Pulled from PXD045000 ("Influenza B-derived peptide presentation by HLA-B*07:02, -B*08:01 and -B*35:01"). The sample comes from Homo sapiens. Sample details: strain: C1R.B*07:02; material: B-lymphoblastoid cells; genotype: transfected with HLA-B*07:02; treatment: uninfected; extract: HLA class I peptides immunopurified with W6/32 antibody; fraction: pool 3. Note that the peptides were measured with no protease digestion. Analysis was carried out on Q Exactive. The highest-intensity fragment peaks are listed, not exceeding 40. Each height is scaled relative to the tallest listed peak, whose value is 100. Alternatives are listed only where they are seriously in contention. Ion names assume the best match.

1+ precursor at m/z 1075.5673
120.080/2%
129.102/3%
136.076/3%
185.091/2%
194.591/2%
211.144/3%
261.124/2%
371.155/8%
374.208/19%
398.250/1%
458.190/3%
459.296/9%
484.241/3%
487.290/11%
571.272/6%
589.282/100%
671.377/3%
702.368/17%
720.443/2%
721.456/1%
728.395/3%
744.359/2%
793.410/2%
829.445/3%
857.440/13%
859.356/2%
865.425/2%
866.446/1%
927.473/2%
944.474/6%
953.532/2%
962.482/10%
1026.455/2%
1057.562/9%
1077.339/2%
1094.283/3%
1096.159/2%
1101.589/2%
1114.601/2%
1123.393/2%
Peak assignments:
| m/z | ion |
|---|---|
| 589.282 | y6 |
| 702.368 | y7 |
| 865.425 | y8 |
| 962.482 | y9 |
| 211.144 | b2 |
| 374.208 | b3 |
| 487.290 | b4 |
| 671.377 | b6 |
| 728.395 | b7 |
| 857.440 | b8 |
| 944.474 | b9 |
| 571.272 | y6-H2O |
| 459.296 | a4 |
| 829.445 | a8 |
| 1057.562 | precursor-H2O |
| 185.091 | PS internal |
| 261.124 | PY internal |
| 371.155 | PSGE internal |
| 458.190 | PSGES internal |
| 136.076 | imm. Y |
Matches:
- LPYLPSGESL (confident, 99%)
Modified residues: none
Precursor error: +0.3 ppm
Matched intensity: 85%